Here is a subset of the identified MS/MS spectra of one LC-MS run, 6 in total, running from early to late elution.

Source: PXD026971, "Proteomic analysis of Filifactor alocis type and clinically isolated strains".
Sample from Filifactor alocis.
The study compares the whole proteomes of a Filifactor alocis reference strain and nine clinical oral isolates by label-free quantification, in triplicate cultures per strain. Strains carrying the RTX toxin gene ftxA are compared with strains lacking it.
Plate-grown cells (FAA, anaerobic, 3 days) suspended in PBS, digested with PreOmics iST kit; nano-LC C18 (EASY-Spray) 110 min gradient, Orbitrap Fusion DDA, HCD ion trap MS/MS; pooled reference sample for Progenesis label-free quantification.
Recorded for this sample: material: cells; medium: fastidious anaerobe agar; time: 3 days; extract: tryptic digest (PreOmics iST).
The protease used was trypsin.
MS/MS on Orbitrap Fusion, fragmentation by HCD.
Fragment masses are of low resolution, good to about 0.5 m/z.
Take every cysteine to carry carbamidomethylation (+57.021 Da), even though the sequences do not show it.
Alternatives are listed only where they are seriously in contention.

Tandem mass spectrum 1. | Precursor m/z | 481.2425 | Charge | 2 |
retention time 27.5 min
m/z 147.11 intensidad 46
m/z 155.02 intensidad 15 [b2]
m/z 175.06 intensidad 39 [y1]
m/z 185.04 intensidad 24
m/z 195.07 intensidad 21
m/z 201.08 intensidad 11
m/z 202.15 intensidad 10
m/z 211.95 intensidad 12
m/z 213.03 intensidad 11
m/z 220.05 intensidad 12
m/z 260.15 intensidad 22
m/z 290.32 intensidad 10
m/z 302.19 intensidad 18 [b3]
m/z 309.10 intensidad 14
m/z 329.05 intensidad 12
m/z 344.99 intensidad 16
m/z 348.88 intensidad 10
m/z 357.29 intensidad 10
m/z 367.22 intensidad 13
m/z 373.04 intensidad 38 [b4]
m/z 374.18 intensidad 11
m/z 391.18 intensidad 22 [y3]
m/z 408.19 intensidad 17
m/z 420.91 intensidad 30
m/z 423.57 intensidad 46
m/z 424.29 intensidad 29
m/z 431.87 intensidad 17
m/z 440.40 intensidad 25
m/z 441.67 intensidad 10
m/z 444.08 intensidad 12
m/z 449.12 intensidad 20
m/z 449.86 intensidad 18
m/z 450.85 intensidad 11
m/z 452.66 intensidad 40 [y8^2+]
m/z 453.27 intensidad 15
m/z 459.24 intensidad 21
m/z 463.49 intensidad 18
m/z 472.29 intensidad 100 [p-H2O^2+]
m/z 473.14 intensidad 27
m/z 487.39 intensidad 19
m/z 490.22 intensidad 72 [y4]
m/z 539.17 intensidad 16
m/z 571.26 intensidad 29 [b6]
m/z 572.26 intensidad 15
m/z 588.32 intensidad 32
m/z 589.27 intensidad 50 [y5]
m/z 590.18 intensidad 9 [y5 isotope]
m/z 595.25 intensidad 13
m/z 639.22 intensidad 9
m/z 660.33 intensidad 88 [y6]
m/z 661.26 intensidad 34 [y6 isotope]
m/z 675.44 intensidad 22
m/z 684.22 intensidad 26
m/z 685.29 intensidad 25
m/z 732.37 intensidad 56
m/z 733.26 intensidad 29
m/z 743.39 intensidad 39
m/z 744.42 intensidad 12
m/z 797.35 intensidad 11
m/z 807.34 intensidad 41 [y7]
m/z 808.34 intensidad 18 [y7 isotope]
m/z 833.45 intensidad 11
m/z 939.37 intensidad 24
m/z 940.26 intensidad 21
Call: GPM(+15.99)AVVTDR
Probability: 0.99
Intensity explained: 39%
Source protein: Glutaconate CoA-transferase subunit B (gctB, D6GTN2)
Taxon: Filifactor alocis
Residues whose order the peaks leave open: T7-D8

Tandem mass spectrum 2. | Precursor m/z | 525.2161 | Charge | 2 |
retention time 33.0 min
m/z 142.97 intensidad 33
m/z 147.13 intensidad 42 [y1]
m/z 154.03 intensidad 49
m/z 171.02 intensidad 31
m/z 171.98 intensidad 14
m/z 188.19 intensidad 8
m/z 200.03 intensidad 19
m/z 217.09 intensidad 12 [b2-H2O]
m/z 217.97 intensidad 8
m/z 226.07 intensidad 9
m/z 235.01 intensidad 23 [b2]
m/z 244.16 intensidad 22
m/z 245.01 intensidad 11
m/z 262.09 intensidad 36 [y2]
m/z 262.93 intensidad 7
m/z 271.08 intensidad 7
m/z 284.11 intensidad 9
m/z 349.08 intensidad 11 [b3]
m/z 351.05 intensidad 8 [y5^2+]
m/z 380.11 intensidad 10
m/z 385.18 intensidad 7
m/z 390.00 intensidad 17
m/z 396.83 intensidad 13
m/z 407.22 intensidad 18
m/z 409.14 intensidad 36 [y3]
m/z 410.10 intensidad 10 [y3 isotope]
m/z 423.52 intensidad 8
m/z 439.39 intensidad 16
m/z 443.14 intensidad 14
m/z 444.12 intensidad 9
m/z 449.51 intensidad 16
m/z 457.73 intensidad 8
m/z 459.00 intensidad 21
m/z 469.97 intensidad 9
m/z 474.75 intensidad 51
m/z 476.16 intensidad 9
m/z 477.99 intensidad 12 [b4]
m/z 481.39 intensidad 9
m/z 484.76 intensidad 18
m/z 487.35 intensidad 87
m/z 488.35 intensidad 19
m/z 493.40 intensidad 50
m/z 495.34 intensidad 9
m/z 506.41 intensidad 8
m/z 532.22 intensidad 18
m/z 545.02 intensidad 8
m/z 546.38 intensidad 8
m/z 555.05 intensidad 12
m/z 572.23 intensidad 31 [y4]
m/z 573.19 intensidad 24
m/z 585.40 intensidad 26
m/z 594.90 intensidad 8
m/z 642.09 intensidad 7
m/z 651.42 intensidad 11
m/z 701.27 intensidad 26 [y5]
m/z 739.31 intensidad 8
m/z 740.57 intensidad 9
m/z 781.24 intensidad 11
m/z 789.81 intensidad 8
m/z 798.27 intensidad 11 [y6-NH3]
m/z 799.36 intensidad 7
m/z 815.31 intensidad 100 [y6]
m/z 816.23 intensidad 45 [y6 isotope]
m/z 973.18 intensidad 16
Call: SM(+15.99)NEYFDK
Probability: 0.99
Intensity explained: 32%
Source protein: Poly(3-hydroxyalkanoate) polymerase subunit PhaE (phaE, D6GU10)
Taxon: Filifactor alocis
Residues whose order the peaks leave open: S1-M2

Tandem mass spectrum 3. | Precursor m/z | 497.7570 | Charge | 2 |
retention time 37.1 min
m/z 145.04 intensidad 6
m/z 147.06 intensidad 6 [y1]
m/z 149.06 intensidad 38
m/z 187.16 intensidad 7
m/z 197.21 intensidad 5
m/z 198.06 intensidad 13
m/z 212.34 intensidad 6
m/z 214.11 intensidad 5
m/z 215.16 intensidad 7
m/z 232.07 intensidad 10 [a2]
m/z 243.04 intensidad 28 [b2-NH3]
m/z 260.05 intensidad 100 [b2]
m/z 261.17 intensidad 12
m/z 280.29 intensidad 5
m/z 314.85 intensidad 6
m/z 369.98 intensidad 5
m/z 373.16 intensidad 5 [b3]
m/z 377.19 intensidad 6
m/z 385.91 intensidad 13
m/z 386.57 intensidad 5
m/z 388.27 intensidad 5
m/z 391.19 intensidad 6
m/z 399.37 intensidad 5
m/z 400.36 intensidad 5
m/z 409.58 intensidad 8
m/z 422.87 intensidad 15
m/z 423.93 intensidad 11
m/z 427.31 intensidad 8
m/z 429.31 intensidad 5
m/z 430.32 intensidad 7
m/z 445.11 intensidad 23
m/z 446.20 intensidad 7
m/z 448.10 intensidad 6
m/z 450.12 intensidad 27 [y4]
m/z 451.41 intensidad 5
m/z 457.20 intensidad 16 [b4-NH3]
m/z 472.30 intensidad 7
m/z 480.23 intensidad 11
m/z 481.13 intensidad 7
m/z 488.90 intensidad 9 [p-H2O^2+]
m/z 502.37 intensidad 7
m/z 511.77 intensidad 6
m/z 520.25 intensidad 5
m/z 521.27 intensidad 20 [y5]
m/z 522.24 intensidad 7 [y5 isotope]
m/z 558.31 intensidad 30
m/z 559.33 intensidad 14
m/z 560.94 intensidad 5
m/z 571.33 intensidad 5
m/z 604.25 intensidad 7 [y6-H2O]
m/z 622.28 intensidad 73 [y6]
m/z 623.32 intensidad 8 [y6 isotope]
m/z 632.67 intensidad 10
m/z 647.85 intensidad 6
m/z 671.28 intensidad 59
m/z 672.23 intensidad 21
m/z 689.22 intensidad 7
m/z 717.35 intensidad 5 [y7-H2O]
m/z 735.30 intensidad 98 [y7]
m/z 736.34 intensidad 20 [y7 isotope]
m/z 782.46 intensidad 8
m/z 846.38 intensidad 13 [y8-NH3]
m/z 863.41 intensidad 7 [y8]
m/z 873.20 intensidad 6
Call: MQITAGM(+15.99)VK
Probability: 0.99
Intensity explained: 50%
Source protein: Elongation factor Ts (tsf, D6GRY0)
Taxon: Filifactor alocis
Residues whose order the peaks leave open: G6-V8

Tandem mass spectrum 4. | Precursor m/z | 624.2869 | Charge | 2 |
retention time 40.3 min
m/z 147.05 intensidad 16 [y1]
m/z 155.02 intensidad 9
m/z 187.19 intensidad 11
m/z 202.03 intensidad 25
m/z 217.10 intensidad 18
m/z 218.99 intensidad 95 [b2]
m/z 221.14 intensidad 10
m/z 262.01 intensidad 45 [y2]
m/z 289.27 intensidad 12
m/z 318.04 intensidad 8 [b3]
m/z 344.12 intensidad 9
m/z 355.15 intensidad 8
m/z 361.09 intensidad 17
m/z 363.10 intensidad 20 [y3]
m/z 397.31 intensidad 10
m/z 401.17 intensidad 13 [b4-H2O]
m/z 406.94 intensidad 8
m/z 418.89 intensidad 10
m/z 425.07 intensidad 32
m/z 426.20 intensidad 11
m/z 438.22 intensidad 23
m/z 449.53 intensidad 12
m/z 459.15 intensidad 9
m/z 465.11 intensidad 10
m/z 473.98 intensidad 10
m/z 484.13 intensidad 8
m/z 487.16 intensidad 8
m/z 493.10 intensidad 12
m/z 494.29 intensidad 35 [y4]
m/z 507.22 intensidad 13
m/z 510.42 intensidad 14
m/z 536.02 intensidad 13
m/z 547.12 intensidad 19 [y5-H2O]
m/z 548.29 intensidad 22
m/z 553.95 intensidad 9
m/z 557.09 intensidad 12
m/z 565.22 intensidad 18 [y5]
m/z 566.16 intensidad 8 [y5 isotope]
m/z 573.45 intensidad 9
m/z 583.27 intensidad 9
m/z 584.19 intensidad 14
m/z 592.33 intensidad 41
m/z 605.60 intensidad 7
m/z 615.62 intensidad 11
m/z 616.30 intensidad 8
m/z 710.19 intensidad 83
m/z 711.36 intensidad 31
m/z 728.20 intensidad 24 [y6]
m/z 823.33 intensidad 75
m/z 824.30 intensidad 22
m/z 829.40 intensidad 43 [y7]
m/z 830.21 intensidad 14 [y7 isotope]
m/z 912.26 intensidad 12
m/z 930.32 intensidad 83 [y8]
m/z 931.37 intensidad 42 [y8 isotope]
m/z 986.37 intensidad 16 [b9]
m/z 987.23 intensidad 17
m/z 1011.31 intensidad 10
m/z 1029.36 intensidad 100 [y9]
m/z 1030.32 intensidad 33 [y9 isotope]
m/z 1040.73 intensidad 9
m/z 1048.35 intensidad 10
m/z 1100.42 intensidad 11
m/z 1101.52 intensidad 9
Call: AM(+15.99)VTTYAMTDK
Probability: 0.99
Intensity explained: 46%
Source protein: ATP-dependent zinc metalloprotease FtsH (ftsH, D6GSH1)
Taxon: Filifactor alocis
Residues whose order the peaks leave open: A1-M2

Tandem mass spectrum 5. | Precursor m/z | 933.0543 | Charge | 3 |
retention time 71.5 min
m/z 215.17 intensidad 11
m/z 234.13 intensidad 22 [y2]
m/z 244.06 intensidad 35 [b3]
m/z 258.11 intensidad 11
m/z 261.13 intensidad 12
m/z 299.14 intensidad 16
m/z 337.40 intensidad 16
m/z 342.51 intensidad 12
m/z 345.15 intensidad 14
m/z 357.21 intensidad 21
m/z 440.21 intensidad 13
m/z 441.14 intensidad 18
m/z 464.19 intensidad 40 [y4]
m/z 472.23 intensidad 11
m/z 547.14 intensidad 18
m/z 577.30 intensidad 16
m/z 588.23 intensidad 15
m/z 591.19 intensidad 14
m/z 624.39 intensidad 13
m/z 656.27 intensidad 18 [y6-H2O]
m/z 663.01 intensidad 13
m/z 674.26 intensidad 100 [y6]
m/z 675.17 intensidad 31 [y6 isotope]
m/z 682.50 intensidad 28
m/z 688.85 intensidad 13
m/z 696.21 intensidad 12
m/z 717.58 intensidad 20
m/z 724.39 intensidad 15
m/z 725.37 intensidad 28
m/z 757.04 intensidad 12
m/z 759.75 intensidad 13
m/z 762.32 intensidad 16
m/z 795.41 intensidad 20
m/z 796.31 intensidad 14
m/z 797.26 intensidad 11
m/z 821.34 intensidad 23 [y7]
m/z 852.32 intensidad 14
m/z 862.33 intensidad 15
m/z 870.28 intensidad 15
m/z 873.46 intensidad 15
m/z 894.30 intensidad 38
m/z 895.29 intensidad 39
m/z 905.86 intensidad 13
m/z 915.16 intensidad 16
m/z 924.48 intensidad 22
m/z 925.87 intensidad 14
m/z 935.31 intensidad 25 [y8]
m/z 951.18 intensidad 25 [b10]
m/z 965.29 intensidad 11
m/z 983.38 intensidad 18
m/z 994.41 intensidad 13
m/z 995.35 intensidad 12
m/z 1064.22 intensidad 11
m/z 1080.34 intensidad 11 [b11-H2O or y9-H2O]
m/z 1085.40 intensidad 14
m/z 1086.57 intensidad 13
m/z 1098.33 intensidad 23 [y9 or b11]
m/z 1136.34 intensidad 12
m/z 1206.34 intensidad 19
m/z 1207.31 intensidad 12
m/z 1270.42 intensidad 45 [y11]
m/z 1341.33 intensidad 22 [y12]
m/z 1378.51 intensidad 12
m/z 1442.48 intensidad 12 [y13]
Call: GVSMSDGTTDFQETAGDYNM(+15.99)PIDDSK
Probability: 0.90
Intensity explained: 35%
Source protein: ABC transporter, substrate-binding protein, family 5 (HMPREF0389_00804, D6GQ29)
Taxon: Filifactor alocis
Residues whose order the peaks leave open: G1-S3, M4-D10, F11-E13, G16-Y18, P21-I22, S25-K26

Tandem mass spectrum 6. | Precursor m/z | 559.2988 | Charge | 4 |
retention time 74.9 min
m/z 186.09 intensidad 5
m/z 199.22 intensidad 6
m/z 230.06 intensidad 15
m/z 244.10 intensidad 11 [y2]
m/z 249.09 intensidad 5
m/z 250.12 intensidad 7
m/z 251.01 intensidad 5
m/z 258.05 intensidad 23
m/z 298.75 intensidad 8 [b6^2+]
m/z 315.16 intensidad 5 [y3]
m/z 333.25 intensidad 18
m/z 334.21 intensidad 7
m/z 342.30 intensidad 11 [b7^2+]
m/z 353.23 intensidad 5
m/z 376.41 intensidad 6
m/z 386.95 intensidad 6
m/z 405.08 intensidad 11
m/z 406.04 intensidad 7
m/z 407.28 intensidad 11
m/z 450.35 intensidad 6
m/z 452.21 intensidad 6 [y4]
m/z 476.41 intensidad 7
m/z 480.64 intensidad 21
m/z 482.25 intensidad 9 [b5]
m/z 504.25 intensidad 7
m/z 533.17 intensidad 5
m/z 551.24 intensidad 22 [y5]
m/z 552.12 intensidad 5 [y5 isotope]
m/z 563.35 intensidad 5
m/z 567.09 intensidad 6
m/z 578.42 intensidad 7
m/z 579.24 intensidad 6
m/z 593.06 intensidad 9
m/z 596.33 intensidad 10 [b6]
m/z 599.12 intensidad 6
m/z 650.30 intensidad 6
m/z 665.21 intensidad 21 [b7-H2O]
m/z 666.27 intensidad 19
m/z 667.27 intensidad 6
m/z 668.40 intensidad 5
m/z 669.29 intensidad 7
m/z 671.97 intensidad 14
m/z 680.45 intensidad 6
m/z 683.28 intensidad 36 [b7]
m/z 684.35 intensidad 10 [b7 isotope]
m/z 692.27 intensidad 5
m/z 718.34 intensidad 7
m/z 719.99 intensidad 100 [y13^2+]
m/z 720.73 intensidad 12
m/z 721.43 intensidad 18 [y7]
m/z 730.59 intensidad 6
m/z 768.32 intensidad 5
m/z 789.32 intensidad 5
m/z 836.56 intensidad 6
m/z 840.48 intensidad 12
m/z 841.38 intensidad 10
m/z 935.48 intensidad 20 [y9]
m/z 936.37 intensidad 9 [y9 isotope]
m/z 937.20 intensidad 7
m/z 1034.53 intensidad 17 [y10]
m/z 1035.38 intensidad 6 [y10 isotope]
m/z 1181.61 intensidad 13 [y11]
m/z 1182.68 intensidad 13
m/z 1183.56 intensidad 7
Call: KNPAANSIPCFVVDAVVHAPK
Probability: 0.99
Intensity explained: 47%
Source protein: Glutaconate CoA-transferase subunit A (gctA, D6GTN1)
Taxon: Filifactor alocis
Residues whose order the peaks leave open: K1-A5, P9-C10, V13-D14, A15-V16, P20-K21